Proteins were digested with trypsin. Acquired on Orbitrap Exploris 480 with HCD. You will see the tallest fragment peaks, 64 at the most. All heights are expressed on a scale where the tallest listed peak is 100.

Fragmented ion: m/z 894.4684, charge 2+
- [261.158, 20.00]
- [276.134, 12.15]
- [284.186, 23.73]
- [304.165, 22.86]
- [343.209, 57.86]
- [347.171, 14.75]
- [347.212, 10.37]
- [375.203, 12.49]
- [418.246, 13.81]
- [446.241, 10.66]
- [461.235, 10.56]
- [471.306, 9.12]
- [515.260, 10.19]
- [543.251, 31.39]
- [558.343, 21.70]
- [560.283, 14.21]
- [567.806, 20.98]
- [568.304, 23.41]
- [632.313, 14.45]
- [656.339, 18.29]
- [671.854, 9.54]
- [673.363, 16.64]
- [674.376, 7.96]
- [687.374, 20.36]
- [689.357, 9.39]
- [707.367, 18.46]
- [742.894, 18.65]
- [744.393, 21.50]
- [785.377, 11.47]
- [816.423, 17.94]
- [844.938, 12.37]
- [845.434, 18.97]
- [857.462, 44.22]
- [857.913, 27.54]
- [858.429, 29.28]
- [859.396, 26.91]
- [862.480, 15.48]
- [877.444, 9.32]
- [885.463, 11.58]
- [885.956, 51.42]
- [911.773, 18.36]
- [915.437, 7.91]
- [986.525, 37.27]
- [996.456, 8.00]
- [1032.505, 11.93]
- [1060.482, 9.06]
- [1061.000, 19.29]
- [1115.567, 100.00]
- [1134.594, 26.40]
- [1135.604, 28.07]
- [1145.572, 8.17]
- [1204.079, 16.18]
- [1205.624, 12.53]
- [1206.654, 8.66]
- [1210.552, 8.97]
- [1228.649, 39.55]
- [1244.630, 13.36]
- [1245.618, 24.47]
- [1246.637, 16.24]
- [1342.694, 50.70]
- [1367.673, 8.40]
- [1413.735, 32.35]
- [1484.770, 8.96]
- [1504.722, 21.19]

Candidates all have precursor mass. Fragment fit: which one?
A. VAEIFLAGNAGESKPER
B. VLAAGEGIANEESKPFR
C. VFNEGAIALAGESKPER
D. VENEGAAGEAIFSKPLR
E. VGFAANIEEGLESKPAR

VGFAANIEEGLESKPAR, listed as E. Count of matched b and y ions: 6 for A, 2 for B, 5 for C, 1 for D and 20 for E.

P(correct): 0.99
Peak assignments: 276.134 is internal-GFA; 304.165 is b3; 343.209 is y3; 347.171 is internal-GFAA; 375.203 is b4; 418.246 is a5; 446.241 is b5; 471.306 is y4; 543.251 is b6-NH3; 558.343 is y5; 560.283 is b6; 656.339 is b7-NH3; 671.854 is y12++; 673.363 is b7; 687.374 is y6; 707.367 is y13++; 742.894 is y14++; 785.377 is b8-NH3; 816.423 is y15++; 844.938 is y16++; 845.434 is y16++ 13C; 885.463 is prec-H2O++; 885.956 is prec-NH3++; 986.525 is y9; 1115.567 is y10; 1228.649 is y11; 1342.694 is y12; 1413.735 is y13; 1484.770 is y14